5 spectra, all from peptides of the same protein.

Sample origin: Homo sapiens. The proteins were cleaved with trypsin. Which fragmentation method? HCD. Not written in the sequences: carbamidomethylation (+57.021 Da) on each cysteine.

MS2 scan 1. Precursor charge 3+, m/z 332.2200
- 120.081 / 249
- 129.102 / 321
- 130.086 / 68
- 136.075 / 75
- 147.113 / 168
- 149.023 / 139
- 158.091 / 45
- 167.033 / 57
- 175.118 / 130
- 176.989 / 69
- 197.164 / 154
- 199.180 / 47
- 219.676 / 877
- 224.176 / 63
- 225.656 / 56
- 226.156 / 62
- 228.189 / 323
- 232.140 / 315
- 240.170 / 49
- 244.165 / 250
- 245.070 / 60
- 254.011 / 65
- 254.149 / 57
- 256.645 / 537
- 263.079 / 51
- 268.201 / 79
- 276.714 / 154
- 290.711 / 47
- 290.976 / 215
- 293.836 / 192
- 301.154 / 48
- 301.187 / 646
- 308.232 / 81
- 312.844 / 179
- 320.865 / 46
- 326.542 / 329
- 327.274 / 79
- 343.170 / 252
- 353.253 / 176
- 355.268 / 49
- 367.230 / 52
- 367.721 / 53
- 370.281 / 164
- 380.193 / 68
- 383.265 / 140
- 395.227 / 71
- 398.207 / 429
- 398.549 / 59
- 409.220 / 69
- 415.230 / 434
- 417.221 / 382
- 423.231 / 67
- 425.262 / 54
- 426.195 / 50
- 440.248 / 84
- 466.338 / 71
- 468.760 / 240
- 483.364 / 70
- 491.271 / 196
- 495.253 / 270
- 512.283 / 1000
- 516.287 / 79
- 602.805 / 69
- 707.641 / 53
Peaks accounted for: y1 = 147.113 | y2 = 244.165 | y3 = 301.187 | y4 = 415.230 | y5 = 512.283 | y5 2+ = 256.645 | b2 2+ = 129.102 | b3 = 370.281 | b4 = 483.364 | b5 2+ = 290.711 | y1-NH3 = 130.086 | y2-H2O = 226.156 | y4-NH3 = 398.207 | y5-NH3 = 495.253 | y8-NH3 2+ = 425.262 | b2-NH3 = 240.170 | b3-NH3 = 353.253 | b4-NH3 = 466.338 | precursor-NH3 3+ = 326.542 | internal KIL = 355.268
Candidates:
1) KKILPNGPK: fairly high

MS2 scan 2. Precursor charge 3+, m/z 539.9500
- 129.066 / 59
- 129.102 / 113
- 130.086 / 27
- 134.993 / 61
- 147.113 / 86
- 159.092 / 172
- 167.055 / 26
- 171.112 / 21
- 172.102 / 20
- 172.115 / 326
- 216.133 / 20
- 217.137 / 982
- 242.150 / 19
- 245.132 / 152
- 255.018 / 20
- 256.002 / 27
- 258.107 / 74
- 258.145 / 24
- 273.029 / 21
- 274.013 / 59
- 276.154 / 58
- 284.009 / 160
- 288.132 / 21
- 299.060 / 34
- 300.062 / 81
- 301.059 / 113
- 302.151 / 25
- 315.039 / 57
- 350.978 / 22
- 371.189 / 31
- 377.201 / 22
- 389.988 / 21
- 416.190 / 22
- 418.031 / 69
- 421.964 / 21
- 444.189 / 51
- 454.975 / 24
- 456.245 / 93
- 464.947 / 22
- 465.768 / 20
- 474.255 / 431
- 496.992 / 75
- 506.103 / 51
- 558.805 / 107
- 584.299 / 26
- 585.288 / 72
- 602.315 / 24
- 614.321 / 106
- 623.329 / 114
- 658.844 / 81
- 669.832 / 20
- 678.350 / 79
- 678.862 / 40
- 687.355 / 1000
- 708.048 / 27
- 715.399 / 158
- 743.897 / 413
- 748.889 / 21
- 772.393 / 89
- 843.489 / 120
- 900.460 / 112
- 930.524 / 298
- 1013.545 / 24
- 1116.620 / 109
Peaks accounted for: y1 = 147.113 | y2 = 276.154 | y3 = 377.201 | y4 = 474.255 | y5 = 602.315 | y6 = 715.399 | y7 = 843.489 | y8 = 930.524 | y8 2+ = 465.768 | y9 = 1116.620 | y9 2+ = 558.805 | y10 2+ = 623.329 | y11 2+ = 658.844 | y12 2+ = 687.355 | y13 2+ = 743.897 | b2 = 245.132 | b3 = 302.151 | y1-H2O = 129.102 | y1-NH3 = 130.086 | y2-H2O = 258.145 | y4-H2O = 456.245 | y5-H2O = 584.299 | y5-NH3 = 585.288 | y10-H2O 2+ = 614.321 | y12-H2O 2+ = 678.350 | a2 = 217.137 | internal GA = 129.066 | internal LG = 171.112 | internal SK = 216.133 | internal LQ = 242.150 | internal GAE = 258.107 | internal LGAE = 371.189 | internal GAEW = 444.189 | imm(W) = 159.092
Candidates:
1) MLGAEWSKLQPTEK: high

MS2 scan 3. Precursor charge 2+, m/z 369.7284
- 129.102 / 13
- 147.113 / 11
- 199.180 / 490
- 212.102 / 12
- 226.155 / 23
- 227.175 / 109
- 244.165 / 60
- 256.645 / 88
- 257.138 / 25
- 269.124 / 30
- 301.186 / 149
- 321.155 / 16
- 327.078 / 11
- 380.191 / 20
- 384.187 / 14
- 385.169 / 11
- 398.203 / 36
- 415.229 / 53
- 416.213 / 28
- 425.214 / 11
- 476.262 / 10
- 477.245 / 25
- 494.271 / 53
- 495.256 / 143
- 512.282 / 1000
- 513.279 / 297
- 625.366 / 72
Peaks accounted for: y1 = 147.113 | y2 = 244.165 | y3 = 301.186 | y4 = 415.229 | y5 = 512.282 | y5 2+ = 256.645 | y6 = 625.366 | b2 = 227.175 | y1-H2O = 129.102 | y2-H2O = 226.155 | y4-NH3 = 398.203 | y5-NH3 = 495.256 | a2 = 199.180 | internal PN = 212.102 | internal PNG = 269.124
Candidates:
1) ILPNGPK: high

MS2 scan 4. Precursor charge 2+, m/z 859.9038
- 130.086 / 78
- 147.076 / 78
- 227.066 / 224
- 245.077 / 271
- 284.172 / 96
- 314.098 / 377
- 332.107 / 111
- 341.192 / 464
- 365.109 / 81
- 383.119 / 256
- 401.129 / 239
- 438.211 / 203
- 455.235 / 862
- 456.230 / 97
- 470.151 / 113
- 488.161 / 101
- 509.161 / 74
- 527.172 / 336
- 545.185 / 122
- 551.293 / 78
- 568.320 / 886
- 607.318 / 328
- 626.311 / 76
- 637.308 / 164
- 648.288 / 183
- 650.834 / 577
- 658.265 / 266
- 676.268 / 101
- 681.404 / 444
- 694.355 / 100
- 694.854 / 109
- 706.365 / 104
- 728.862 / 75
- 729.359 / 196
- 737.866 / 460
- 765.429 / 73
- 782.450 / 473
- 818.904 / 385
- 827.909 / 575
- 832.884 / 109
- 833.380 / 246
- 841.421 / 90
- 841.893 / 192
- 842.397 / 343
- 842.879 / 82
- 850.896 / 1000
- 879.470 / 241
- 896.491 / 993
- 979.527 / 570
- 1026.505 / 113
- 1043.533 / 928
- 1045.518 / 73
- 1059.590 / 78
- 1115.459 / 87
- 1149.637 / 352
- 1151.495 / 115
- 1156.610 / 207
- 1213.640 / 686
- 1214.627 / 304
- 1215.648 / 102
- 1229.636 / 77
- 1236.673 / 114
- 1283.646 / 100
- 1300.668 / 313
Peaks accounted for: y2 = 284.172 | y3 = 341.192 | y4 = 455.235 | y5 = 568.320 | y6 = 681.404 | y7 = 782.450 | y8 = 896.491 | y9 = 1043.533 | y10 = 1156.610 | y11 = 1213.640 | y11 2+ = 607.318 | y12 = 1300.668 | y12 2+ = 650.834 | y13 2+ = 694.355 | y14 2+ = 737.866 | b2 = 245.077 | b3 = 332.107 | b7 = 676.268 | b11 = 1151.495 | y1-NH3 = 130.086 | y4-NH3 = 438.211 | y5-NH3 = 551.293 | y7-NH3 = 765.429 | y8-NH3 = 879.470 | y9-CH4SO = 979.527 | y9-NH3 = 1026.505 | y11-CH4SO = 1149.637 | y12-CH4SO = 1236.673 | y12-NH3 = 1283.646 | y14-H2O 2+ = 728.862 | y14-NH3 2+ = 729.359 | b2-H2O = 227.066 | b3-H2O = 314.098 | b4-H2O = 401.129 | b5-H2O = 488.161 | b6-H2O = 545.185 | b7-H2O = 658.265 | precursor-CH4SO 2+ = 827.909 | precursor-H2O 2+ = 850.896 | y13 2+ iso1 = 694.854
Candidates:
1) EDSSSGLM[+15.9949]NTLLNGHK: high

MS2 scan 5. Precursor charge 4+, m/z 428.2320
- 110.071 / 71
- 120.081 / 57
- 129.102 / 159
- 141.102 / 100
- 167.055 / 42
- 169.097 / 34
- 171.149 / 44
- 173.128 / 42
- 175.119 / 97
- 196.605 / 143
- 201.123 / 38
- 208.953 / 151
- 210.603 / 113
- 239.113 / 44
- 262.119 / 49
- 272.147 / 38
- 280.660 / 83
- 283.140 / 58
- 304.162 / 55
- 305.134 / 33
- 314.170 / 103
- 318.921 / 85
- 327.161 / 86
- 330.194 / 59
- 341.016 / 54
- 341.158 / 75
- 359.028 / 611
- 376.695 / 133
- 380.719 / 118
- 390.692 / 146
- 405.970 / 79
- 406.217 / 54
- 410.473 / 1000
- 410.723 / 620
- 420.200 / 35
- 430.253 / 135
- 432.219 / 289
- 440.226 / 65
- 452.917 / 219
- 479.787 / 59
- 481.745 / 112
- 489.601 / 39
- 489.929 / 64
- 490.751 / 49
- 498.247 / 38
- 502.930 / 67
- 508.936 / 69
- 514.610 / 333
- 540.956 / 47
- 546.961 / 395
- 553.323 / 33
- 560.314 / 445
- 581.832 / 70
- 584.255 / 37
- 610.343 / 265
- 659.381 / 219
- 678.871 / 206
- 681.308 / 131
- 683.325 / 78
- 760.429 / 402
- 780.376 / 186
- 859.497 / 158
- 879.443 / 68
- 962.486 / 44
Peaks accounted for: y1 = 175.119 | y2 = 304.162 | y3 = 432.219 | y4 = 560.314 | y4 2+ = 280.660 | y5 = 659.381 | y5 2+ = 330.194 | y6 = 760.429 | y6 2+ = 380.719 | y7 = 859.497 | y7 2+ = 430.253 | y8 2+ = 479.787 | y9 2+ = 553.323 | y10 2+ = 581.832 | y11 2+ = 610.343 | y12 2+ = 678.871 | y12 3+ = 452.917 | y14 3+ = 514.610 | y15 3+ = 546.961 | y15 4+ = 410.473 | b2 = 169.097 | y4-NH3 2+ = 272.147 | a2 = 141.102 | internal VT-CO = 173.128 | internal VT = 201.123 | internal GGF = 262.119 | internal PGQ = 283.140 | internal PGQH = 420.200 | imm(H) = 110.071 | imm(F) = 120.081 | y15 4+ iso1 = 410.723
Candidates:
1) APGQHGGFVVTVKQER: high

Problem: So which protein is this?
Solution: SWI/SNF-related matrix-associated actin-dependent regulator of chromatin subfamily E member 1-related (HMG20B, Q9P0W2).

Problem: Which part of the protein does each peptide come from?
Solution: APGQHGGFVVTVKQER (19-34), KKILPNGPK (63-71), ILPNGPK (65-71), MLGAEWSKLQPTEK (103-116), EDSSSGLMNTLLNGHK (158-173).

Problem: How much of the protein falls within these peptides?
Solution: The peptides cover 55 of the 317 residues, i.e. 17%.